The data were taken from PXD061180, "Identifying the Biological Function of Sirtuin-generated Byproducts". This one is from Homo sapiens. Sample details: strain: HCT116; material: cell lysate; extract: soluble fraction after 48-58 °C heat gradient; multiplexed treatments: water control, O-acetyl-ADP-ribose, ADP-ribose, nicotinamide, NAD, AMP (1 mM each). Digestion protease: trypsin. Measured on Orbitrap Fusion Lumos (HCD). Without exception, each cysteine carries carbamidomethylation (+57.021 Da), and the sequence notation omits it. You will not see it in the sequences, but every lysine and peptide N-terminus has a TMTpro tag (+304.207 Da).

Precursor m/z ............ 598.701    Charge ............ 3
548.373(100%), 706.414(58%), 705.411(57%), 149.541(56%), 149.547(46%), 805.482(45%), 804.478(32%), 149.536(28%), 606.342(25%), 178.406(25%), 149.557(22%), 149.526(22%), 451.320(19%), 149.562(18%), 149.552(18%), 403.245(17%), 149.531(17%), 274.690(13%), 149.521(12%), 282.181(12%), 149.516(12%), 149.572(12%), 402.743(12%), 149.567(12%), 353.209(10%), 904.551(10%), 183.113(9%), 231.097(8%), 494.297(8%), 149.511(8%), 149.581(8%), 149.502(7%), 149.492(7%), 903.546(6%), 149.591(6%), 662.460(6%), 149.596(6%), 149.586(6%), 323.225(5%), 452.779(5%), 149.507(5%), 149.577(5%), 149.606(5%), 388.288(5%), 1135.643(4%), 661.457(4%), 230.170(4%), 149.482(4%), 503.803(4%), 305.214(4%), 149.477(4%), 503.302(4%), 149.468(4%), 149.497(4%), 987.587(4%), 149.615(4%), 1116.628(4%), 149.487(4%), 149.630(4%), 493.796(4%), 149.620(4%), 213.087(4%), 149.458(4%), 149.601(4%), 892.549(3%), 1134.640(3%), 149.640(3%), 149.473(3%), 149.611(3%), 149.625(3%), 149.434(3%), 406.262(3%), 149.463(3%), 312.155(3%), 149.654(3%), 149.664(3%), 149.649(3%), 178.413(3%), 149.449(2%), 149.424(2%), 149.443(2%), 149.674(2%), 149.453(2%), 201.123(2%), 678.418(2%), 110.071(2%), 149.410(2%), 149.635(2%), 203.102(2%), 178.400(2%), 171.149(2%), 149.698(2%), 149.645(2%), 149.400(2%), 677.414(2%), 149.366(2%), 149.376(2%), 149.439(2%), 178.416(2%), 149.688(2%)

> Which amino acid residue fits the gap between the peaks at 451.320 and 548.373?
The observed gap, 97.053, agrees with the residue mass of proline (P), 97.053.

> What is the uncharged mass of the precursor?
It comes to 1793.081 Da, via (m/z − 1.00728) × 3.

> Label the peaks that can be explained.
m/z 451.320: y1 +K
m/z 548.373: y2 +P
m/z 274.690: y2++
m/z 661.457: y3 +I
m/z 406.262: b1 +T
m/z 606.342: b3 +AE
m/z 705.411: b4 +V
m/z 804.478: b5 +V
m/z 903.546: b6 +V
m/z 677.414: a4
m/z 305.214: tag ion

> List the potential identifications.
TAEVVVTEIPK
Confidence in the match: 0.99

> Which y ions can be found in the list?
y1, y2 and y3.

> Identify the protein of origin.
60 kDa heat shock protein, mitochondrial (HSPD1, P10809), residues 541 to 551.

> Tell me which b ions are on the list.
b1, b3, b4, b5 and b6.

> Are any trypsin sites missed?
None.